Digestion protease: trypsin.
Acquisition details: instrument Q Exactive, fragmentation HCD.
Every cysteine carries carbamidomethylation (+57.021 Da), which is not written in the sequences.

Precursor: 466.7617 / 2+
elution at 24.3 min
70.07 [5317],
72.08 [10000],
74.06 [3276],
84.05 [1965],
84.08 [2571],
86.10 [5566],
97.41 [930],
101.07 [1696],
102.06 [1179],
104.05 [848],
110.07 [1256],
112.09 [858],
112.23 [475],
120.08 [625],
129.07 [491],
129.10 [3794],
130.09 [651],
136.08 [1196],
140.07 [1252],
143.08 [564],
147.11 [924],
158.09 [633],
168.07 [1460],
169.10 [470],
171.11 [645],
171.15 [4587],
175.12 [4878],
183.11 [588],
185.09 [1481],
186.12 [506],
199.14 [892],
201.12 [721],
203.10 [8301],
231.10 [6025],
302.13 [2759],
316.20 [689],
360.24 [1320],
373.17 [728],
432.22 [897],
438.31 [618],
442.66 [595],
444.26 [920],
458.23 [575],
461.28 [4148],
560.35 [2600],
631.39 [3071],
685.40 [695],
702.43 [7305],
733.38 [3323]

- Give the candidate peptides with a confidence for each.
    TEAAVTGKR (confidence 99%)

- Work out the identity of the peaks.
  72.08 (immonium V), 203.10 (a2), 702.43 (y7), 231.10 (b2), 175.12 (y1), 461.28 (y4), 74.06 (a1), 631.39 (y6), 302.13 (b3), 560.35 (y5), 84.08 (immonium K-NH3), 84.05 (immonium E-H2O), 360.24 (y3), 102.06 (immonium E), 444.26 (y4-NH3), 112.09 (immonium R-NH3), 373.17 (b4), 201.12 (int. VT), 685.40 (y7-NH3), 316.20 (y6 2+), 171.11 (int. AV), 158.09 (y1-NH3), 183.11 (int. VT-H2O), 143.08 (int. AA), 186.12 (int. GK)

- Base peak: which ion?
  mz=72.08; ion=immonium V; description=the immonium ion of valine

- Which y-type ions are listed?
  y1, y3, y4, y5, y6 and y7.